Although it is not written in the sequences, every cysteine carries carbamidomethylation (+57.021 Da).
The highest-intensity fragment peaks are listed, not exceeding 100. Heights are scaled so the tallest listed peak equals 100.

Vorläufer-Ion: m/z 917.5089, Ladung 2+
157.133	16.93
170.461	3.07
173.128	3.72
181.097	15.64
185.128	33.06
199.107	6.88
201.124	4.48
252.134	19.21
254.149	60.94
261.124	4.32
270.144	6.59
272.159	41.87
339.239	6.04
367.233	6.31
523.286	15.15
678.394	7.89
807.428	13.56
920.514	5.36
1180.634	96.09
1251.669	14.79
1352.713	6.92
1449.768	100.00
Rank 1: ALSLPTAPYVE[Methyl]ALSFAR[Methyl] (45%)
Precursor neutral mass: 1833.003 Da
Matched peaks: 157.13 -> a2, 173.13 -> LS-CO internal, 181.10 -> PT-H2O internal, 185.13 -> b2, 199.11 -> PT internal, 201.12 -> LS internal, 252.13 -> PTA-H2O internal, 254.15 -> b3-H2O, 261.12 -> PY internal, 270.14 -> PTA internal, 272.16 -> b3, 367.23 -> b4-H2O, 678.39 -> y6, 920.51 -> y8, 1180.63 -> y10, 1251.67 -> y11, 1352.71 -> y12, 1449.77 -> y13

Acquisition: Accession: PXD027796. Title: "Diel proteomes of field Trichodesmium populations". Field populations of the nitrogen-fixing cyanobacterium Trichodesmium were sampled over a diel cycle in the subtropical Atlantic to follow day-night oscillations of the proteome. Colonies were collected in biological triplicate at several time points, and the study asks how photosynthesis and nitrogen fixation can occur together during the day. Sample conditions: organism: Trichodesmium; material: colonies of mixed morphology; setting: open ocean surface, subtropical Atlantic; extract: SDS protein extract, tryptic digest. Proteolysis: trypsin. Spectra were acquired on Q Exactive HF.